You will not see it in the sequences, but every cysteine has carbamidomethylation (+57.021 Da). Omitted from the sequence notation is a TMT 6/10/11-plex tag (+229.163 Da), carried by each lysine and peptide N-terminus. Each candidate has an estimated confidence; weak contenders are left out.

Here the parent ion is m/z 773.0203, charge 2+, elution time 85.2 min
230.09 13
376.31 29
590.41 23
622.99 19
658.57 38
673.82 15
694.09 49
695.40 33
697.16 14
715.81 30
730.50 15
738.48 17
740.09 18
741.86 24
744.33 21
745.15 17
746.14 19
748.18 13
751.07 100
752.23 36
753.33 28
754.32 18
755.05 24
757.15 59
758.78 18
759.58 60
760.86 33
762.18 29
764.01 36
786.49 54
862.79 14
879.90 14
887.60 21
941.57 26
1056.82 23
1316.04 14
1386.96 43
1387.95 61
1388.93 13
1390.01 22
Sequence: AKTPVTLK, probability 99%
Formula: C63[13C]12H132N13[15N]3O17; Taxon: Homo sapiens; Order not fixed by the main ion series: P4-V5
Assignments: 376.31 y1 | 590.41 y3 | 622.99 y7(2+) | 658.57 b2 | 759.58 b3 | 764.01 p-18(2+) | 786.49 y5 | 887.60 y6 | 1056.82 b6

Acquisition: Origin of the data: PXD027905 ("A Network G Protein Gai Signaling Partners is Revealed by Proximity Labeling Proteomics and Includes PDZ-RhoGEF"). Sample origin: Homo sapiens. Proteins were digested with trypsin. Fragmentation was carried out by CID, with Orbitrap Fusion as the instrument. Low-resolution MS/MS; allow 0.5 m/z on fragment masses.